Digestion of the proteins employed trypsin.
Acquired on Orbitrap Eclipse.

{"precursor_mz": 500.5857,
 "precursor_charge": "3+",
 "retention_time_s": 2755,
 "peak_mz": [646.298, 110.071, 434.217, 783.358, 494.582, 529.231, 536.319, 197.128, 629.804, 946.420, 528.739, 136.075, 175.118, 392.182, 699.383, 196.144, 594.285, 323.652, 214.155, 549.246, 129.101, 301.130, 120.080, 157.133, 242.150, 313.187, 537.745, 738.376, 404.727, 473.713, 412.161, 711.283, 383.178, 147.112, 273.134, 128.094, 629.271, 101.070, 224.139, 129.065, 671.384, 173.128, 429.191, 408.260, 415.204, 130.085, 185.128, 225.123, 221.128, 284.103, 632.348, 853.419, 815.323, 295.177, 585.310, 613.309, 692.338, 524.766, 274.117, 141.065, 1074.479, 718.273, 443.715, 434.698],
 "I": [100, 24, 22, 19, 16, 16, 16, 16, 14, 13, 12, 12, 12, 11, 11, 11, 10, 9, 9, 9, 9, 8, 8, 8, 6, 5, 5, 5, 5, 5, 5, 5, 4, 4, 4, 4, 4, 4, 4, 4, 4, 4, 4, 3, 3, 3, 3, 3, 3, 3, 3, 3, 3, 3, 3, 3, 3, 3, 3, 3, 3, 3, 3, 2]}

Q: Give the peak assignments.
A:
101.070 a1
110.071 imm(H)
136.075 imm(Y)
157.133 internal LA-CO
175.118 y1
185.128 internal LA
214.155 a2
224.139 b2-H2O
225.123 b2-NH3
242.150 b2
273.134 internal YH-CO
295.177 b3-H2O
301.130 internal YH
313.187 b3
323.652 y5^2+
383.178 y6-H2O^2+
392.182 y6^2+
408.260 b4-H2O
429.191 internal QYH
434.217 y3
473.713 y7^2+
494.582 parent-H2O^3+
524.766 b9-H2O^2+
528.739 y8-H2O^2+
529.231 y8-NH3^2+
536.319 b5-H2O
537.745 y8^2+
549.246 y4
594.285 y9^2+
629.271 y5-NH3
629.804 y10^2+
646.298 y5
699.383 b6-H2O
783.358 y6
946.420 y7
1074.479 y8

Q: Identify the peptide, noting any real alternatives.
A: {"QLALQYHPDVC[Carbamidomethyl]R": 0.99}

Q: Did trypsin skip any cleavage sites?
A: None.

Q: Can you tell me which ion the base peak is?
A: The ion observed at m/z 646.298 is y5. It represents the last 5 residues (PDVCR), charge 1+.

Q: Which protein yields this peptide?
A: DnaJ (J8b, E0A8T5, Pisum sativum), residues 70 to 81; number of other genes with the same peptide: 3.